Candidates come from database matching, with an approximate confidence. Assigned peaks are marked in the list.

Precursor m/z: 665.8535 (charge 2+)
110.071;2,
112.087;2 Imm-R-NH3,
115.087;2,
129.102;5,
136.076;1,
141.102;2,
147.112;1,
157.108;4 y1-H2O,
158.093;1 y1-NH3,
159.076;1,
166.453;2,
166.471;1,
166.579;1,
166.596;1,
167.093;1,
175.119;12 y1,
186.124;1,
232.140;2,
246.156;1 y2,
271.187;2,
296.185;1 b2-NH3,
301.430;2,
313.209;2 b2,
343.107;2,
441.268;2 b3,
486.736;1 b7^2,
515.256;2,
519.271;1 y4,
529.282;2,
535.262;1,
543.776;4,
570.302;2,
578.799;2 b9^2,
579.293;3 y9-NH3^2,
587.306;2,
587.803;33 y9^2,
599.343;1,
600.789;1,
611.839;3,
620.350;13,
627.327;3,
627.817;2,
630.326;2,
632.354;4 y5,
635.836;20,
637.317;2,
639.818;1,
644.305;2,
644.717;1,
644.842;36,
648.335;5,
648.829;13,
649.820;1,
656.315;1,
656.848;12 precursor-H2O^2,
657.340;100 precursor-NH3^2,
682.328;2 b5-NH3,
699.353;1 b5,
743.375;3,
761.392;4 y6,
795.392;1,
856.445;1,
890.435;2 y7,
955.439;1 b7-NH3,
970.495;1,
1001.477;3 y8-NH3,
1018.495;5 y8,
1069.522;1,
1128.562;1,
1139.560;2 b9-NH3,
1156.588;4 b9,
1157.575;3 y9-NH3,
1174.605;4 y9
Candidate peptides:
1. RRQEELC(cam)LAR, 99%
Mods: carbamidomethylation on C7
Chemical formula: C53H95N21O17S
Theoretical neutral mass: 1329.6936 Da
Mass error: -0.8 ppm
Explained intensity: 58%
Bonds covered: 9 of 9
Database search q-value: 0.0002
Precursor neutral mass: 1329.692 Da
Residues whose order the peaks leave open: none

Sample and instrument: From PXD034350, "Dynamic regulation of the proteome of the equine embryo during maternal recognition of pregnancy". The origin of the sample is Equus caballus. Recorded for this sample: material: embryo (conceptus). The protease here was trypsin. Mass spectrometer Q Exactive HF, fragmentation HCD.